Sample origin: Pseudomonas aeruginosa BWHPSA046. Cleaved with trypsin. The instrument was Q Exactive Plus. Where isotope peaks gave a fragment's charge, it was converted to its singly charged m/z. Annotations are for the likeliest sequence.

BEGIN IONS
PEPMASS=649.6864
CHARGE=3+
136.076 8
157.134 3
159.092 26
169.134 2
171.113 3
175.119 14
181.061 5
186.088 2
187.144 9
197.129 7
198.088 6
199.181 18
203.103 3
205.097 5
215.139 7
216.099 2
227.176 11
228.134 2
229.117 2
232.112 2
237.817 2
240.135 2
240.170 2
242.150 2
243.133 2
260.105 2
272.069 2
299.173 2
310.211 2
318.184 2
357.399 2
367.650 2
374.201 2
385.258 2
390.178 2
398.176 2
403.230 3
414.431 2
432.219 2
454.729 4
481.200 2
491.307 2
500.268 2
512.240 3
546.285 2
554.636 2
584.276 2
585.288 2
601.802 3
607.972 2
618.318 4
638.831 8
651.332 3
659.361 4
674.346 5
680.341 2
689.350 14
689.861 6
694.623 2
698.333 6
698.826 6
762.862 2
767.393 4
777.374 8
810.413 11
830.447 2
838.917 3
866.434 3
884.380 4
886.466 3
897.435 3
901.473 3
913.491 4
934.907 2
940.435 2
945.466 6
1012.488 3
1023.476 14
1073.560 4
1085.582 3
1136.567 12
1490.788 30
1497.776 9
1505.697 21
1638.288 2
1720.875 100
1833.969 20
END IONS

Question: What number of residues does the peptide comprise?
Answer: 17 residues long.

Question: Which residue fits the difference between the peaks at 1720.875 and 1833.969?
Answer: The gap equals 113.094 and corresponds to leucine or isoleucine (L/I), which has a residue mass of 113.084.

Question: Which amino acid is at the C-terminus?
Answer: That is arginine (R).

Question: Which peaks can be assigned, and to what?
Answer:
ion	m/z
y15	1720.875
y13	1490.788
immonium W	159.092
y16	1833.969
a2	199.181
y12++	689.350
y1	175.119
b2	227.176
y14++	810.413
internal-LT-CO	187.144
y11++	638.831
immonium Y	136.076
internal-LT	215.139
internal-PV	197.129
y9-H2O	1073.560
y10-NH3++	601.802
y12-H2O++	680.341
internal-EL	243.133
b3-H2O	310.211
y9++	546.285
internal-PV-CO	169.134
internal-GQ	186.088

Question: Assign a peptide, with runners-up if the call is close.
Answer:
- ILTELTGQRPVGWYTGR 99%

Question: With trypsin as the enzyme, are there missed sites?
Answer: Count: 0.

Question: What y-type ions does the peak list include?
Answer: y1, y9, y11, y12, y13, y14, y15 and y16.